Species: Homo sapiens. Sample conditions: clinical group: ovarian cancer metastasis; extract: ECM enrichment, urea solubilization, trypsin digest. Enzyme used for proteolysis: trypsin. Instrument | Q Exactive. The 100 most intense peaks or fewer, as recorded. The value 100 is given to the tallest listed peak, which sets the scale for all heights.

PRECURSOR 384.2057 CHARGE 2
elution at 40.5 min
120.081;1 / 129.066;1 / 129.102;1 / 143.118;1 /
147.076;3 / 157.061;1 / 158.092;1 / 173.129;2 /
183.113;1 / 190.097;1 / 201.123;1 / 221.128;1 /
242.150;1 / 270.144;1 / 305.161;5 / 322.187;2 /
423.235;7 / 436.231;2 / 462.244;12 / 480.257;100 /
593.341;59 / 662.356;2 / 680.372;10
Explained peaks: y4 at 480.26; y5 at 593.34; y4-H2O at 462.24; y6 at 680.37; y3 at 423.24; y2-NH3 at 305.16; a2 at 147.08; internal-SI-CO at 173.13; y6-H2O at 662.36; y2 at 322.19; b3-H2O at 270.14; immonium F at 120.08; y1-NH3 at 158.09; internal-SI at 201.12; b2-H2O at 157.06; internal-SI-H2O at 183.11
Peptide candidates:
* SSIGTFR (99%)
Mods: none | Monoisotopic mass: 766.3974 Da | Intensity explained: 98% | Backbone bonds with an ion: 5 of 6 | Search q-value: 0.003 | Source protein: EGF-containing fibulin-like extracellular matrix protein 1 (EFEMP1, Q12805)